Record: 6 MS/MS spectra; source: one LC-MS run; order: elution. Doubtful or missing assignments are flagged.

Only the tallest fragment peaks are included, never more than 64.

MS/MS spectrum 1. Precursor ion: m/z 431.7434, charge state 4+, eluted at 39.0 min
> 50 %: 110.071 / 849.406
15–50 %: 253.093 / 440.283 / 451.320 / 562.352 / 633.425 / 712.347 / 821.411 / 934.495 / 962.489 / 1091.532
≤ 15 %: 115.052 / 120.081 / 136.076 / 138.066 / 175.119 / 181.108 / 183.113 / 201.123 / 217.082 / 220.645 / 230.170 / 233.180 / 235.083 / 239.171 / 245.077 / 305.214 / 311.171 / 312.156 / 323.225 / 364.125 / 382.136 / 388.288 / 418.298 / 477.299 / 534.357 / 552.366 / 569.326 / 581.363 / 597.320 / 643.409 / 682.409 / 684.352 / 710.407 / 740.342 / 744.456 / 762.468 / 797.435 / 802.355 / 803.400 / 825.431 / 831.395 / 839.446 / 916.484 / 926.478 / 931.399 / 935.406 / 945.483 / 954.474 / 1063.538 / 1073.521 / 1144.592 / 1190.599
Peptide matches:
1. [TMTpro]-HDEYLEVT[Dehydrated]K[TMTpro] | 85%
PTMs: a TMTpro tag on the N-terminus, dehydration on T8 and a TMTpro tag on K9; Precursor neutral mass: 1722.944 Da
Annotation: imm(H) = 110.07 | b4 = 849.41 | b5 = 962.49 | y1 = 451.32 | a5 = 934.50 | a4 = 821.41 | y3 = 633.43 | b6 = 1091.53 | whole tag = 305.21 | y4-H2O = 744.46 | y4 = 762.47 | a6 = 1063.54 | y2 = 534.36 | internal DE-CO = 217.08 | b4-H2O = 831.40 | internal VT[Dehydrated] = 183.11 | internal DE = 245.08 | imm(Y) = 136.08 | internal EVT[Dehydrated] = 312.16 | b6-H2O = 1073.52 | b7 = 1190.60

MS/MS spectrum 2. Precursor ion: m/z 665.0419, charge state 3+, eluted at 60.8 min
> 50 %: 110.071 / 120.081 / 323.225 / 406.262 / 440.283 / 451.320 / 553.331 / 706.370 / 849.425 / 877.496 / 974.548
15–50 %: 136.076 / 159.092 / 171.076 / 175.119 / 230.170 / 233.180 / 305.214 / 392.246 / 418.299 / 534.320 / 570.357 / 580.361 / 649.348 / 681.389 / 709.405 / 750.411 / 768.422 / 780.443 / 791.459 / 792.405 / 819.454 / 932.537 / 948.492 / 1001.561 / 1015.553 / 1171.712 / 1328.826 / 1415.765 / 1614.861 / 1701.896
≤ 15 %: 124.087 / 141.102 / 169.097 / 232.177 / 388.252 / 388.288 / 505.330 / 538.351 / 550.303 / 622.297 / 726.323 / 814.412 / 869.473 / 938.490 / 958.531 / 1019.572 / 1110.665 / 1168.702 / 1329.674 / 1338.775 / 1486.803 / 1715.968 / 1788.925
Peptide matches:
1. [TMTpro]-TQN[Deamidated]GLLSPPAEEK[TMTpro] | 99%
PTMs: a TMTpro tag on the N-terminus, deamidation on N3 and a TMTpro tag on K13; Source protein: Adenylate cyclase type 9 (Adcy9, M0R5U4); Protein positions: 691-703; Taxon: Rattus norvegicus; Precursor neutral mass: 1992.104 Da
Annotation: y6 = 974.55 | b1 = 406.26 | y1 = 451.32 | y5 = 877.50 | b4 = 706.37 | b5 = 819.45 | whole tag = 305.21 | y4 = 780.44 | y2 = 580.36 | y3 = 709.41 | b3 = 649.35 | b2 = 534.32 | a5 = 791.46 | b7-H2O = 1001.56 | b6 = 932.54 | b7 = 1019.57

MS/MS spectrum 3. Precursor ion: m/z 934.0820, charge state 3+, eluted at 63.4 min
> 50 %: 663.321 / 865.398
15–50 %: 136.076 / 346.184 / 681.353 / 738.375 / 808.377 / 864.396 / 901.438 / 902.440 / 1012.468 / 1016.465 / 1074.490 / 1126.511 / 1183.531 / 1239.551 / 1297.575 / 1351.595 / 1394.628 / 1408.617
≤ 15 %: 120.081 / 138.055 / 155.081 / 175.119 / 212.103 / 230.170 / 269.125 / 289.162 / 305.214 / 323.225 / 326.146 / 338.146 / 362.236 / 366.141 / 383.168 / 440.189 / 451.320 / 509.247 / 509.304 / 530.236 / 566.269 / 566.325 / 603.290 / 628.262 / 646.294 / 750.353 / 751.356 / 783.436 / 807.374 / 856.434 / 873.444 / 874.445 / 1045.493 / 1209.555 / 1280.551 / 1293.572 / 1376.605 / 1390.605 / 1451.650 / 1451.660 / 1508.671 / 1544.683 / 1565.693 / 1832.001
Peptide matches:
1. [TMTpro]-GFGDGYN[Deamidated]GYGGGPGGGNFGGSPGYGGGR | 98%
PTMs: a TMTpro tag on the N-terminus and deamidation on N7; Source protein: Heterogeneous nuclear ribonucleoproteins A2/B1 (Hnrnpa2b1, A7VJC2); Protein positions: 239-266; Taxon: Rattus norvegicus; Precursor neutral mass: 2799.224 Da
Annotation: y7 = 663.32 | imm(Y) = 136.08 | b4 = 681.35 | b5 = 738.38 | y14 = 1239.55 | b7 = 1016.47 | y10 = 864.40 | y4 = 346.18 | b6 = 901.44 | b2 = 509.30 | internal PGGGN = 383.17 | y9 = 807.37 | y6 = 566.27 | internal GGGP = 269.13 | y7-NH3 = 646.29 | internal GP = 155.08 | b1 = 362.24 | a6 = 873.44 | imm(F) = 120.08 | y5 = 509.25 | b3 = 566.33 | internal PGGGNF = 530.24 | y8 = 750.35 | b10 = 1293.57 | internal GGP = 212.10 | y16-NH3 = 1376.61 | y3 = 289.16 | y1 = 175.12 | whole tag = 305.21

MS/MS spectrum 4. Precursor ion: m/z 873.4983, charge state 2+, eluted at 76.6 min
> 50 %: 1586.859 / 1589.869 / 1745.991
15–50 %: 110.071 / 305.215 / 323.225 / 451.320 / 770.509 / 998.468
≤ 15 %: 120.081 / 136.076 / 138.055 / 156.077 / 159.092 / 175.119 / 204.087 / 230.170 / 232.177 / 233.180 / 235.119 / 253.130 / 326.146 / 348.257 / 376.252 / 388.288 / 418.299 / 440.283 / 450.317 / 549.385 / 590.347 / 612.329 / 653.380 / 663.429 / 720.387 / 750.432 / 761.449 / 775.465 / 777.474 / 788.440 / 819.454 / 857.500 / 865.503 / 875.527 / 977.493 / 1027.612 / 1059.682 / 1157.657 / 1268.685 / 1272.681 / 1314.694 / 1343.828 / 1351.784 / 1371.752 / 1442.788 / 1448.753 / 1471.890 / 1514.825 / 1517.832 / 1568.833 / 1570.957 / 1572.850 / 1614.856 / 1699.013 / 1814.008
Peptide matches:
1. [TMTpro]-AVDEAADALLK[TMTpro] with a sodium ion in place of a proton (+21.982 Da); the site is not settled | 40%
Precursor neutral mass: 1744.982 Da
Annotation: precursor = 1745.99 | y1 = 451.32 | b7 = 998.47 | whole tag = 305.22 | a1 = 348.26 | b1 = 376.25 | y7 = 1027.61 | b3 = 590.35

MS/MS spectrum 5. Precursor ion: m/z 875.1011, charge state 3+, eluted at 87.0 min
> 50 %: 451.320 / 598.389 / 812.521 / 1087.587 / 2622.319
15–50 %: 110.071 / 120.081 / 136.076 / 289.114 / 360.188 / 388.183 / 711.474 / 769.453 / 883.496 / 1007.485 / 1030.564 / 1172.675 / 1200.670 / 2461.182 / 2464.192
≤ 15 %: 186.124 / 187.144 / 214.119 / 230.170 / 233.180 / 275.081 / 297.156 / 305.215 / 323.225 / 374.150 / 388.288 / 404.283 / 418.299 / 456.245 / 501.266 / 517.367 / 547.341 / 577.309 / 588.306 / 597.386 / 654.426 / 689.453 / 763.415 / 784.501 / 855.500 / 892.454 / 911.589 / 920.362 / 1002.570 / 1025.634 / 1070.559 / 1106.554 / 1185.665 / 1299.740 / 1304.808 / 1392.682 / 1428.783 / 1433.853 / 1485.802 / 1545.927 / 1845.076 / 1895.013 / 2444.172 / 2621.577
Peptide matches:
1. SSNVLSEDQDSYLC[Carbamidomethyl]NVTLFK[TMTpro] | 99%
PTMs: carbamidomethylation on C14 and a TMTpro tag on K20; Precursor neutral mass: 2622.281 Da
Annotation: y2 = 598.39 | y4 = 812.52 | y1 = 451.32 | y3 = 711.47 | b4 = 388.18 | imm(Y) = 136.08 | b3 = 289.11 | imm(F) = 120.08 | a4 = 360.19 | whole tag = 305.22 | b5 = 501.27 | y7 = 1185.67 | y5 = 911.59 | y6 = 1025.63 | internal C[Carbamidomethyl]NV = 374.15

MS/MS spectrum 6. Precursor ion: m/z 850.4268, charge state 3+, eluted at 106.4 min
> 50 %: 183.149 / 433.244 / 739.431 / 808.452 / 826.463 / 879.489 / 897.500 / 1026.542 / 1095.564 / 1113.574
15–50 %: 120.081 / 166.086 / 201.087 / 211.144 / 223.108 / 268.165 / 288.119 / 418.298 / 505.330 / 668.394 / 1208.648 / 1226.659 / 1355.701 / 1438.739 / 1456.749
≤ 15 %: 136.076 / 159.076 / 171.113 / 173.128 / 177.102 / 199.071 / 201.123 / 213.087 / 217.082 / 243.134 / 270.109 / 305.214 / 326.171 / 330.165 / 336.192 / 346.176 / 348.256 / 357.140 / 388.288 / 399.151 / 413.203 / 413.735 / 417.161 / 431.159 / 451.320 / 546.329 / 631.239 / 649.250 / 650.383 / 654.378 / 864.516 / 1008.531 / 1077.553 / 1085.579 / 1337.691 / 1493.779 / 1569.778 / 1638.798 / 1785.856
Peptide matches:
1. [TMTpro]-LSYASAESLETMSEAELPLGF | 99%
PTMs: a TMTpro tag on the N-terminus; Precursor neutral mass: 2548.259 Da; Peptide ends: one end was not made by the enzyme
Annotation: b8-H2O = 1095.56 | b7 = 1026.54 | y4 = 433.24 | b4 = 739.43 | b8 = 1113.57 | internal LP-CO = 183.15 | b5-H2O = 808.45 | b5 = 826.46 | b6 = 897.50 | b6-H2O = 879.49 | internal LP = 211.14 | b9-H2O = 1208.65 | b3 = 668.39 | b10 = 1355.70 | imm(F) = 120.08 | b11 = 1456.75 | internal PLG = 268.17 | b11-H2O = 1438.74 | b9 = 1226.66 | y1 = 166.09 | b2 = 505.33 | internal AE = 201.09 | internal SAE = 288.12 | y2 = 223.11 | b1 = 418.30 | internal SAE-H2O = 270.11 | imm(Y) = 136.08 | y3 = 336.19 | y5 = 546.33 | internal ES-H2O = 199.07 | internal ES = 217.08 | internal SL-CO = 173.13 | b3-H2O = 650.38 | internal LE = 243.13 | b10-H2O = 1337.69 | b12-H2O = 1569.78 | b7-H2O = 1008.53 | a8 = 1085.58 | internal SL = 201.12 | internal SEAE = 417.16 | internal AS = 159.08 | internal ESL = 330.17 | internal LG = 171.11 | whole tag = 305.21 | b14-H2O = 1785.86

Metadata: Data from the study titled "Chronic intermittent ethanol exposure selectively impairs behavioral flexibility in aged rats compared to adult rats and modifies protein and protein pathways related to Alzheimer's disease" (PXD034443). The sample was taken from Rattus norvegicus. Recorded for this sample: material: hippocampus; time: aged (70 weeks old at start); tmt mix: ethanol gavage and water gavage rats; fraction: 20. Protein digestion was performed with trypsin. Acquired on Q Exactive HF.